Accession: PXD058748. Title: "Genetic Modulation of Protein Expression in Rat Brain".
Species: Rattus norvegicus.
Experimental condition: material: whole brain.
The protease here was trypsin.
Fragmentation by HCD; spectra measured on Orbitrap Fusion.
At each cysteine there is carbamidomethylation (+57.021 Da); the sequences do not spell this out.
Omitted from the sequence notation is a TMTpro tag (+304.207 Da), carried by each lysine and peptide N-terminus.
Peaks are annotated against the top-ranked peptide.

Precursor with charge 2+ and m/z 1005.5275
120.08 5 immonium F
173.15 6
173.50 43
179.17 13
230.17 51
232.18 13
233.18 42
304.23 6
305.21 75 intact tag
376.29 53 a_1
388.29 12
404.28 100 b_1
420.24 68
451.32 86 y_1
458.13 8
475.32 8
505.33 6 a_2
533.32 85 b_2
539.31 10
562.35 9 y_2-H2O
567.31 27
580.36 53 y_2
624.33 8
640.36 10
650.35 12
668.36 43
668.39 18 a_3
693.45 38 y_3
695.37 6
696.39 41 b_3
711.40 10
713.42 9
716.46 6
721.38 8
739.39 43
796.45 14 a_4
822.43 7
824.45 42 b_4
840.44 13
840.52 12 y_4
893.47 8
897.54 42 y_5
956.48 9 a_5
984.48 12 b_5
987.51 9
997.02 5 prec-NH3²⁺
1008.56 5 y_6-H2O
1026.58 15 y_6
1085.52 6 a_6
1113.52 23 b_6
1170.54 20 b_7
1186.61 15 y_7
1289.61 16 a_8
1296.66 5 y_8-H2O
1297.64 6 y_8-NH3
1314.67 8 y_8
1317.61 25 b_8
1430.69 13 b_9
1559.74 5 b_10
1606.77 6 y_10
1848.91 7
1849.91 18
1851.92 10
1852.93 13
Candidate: VEYQCEGFLEK
Reliability: near certain
Mods: only the fixed ones; Molecular formula: C78[13C]14H142N16[15N]4O27S; Theoretical neutral mass: 2009.0425 Da; Precursor error: -1.0 ppm; Share of listed intensity explained: 61%; Bond coverage: 10 of 10; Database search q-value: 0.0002; Measured neutral mass: 2009.040 Da